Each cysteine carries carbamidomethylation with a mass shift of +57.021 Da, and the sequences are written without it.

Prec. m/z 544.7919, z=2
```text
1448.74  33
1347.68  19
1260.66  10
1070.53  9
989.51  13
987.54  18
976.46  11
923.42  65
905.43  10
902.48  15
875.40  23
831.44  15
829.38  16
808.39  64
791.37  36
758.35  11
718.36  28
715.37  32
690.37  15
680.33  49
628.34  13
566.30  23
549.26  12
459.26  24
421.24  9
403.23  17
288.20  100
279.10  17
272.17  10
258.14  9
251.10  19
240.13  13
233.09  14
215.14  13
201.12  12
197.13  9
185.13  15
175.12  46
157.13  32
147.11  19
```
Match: VSALMQPSQK (probable)
PTMs: none
Calculated monoisotopic mass: 1087.5696 Da
Matched intensity: 15%
Protein match: Tensin-3 (TNS3, Q68CZ2)
Peak annotations: y6 (718.36); y4 (459.26); y1 (147.11); y7 (831.44); y8 (902.48); y9 (989.51); b3-18 (240.13); b3 (258.14)

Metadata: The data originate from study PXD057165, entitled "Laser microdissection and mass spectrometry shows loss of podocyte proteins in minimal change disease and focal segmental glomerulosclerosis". In terms of species, the sample is from Homo sapiens. Conditions of this sample: material: kidney glomeruli (laser-microdissected, FFPE biopsy); clinical group: membranous nephropathy. Proteolytic enzyme: trypsin. Tandem mass spectra were obtained on Q Exactive.